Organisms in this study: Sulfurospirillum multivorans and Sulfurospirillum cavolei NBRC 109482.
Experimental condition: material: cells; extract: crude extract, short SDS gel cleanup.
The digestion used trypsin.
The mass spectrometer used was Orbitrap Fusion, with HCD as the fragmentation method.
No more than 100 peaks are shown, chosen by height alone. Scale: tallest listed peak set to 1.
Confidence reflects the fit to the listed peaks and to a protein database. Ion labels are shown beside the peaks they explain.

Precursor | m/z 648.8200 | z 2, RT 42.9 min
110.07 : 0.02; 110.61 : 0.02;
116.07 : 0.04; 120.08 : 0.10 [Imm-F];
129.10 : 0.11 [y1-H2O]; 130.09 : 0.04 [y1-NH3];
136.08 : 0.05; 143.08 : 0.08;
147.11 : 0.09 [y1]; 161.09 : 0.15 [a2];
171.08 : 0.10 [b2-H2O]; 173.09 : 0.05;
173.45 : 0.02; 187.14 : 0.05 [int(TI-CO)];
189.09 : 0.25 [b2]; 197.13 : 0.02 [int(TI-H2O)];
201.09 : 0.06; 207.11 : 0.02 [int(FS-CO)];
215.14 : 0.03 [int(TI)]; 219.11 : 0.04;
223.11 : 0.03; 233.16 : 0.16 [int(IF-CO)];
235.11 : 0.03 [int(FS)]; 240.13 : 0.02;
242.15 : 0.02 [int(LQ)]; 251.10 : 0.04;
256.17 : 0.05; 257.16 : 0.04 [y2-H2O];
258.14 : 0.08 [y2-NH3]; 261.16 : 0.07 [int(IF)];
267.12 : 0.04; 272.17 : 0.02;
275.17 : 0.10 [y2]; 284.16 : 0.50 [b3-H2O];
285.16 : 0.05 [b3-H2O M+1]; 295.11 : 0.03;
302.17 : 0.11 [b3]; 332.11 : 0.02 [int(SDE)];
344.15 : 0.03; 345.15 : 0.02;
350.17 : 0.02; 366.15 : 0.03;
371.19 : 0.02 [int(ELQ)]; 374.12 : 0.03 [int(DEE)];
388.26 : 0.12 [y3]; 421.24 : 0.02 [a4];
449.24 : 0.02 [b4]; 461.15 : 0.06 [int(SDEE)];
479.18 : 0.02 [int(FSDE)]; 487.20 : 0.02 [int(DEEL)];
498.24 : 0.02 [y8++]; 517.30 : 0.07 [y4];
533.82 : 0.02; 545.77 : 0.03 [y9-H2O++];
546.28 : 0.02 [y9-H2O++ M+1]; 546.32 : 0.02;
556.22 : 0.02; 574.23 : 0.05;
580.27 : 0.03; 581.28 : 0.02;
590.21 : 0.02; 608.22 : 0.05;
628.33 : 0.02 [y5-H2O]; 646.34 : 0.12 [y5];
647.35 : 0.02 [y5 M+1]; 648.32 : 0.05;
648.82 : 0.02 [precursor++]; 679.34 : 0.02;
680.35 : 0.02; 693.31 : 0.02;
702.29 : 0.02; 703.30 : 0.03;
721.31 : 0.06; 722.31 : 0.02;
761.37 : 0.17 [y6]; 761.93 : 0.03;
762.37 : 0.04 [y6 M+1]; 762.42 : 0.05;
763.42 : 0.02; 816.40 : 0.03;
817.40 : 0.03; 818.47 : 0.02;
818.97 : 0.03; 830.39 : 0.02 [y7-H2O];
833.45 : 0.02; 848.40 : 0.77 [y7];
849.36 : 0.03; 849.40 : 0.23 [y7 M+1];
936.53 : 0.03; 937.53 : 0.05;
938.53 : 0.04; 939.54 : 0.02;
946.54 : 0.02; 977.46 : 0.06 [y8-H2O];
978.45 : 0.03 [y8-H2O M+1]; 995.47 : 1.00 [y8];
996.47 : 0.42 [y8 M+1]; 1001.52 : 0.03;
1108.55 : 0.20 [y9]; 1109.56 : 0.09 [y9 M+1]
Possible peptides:
1. STIFSDEELQK: confident, 99%
PTMs: none
Chemical formula: C56H89N13O22
Matched intensity: 78%
Backbone bonds with an ion: 9 of 10
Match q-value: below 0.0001
Protein match: Glutamate synthase [NADPH] large chain (gltB, A0AA86DZ09)
Location: 254-264
Protein's organism: Sulfurospirillum multivorans
Observed mass: 1295.625 Da
Order not shown by the fragments: S1-T2
Further peaks fit a co-eluting peptide: SYVLAPYQQVK, charge 2, m/z 648.35; its peaks: b2 at 251.10, b3 at 350.17, y6 at 762.42, y7 at 833.45, y8 at 946.54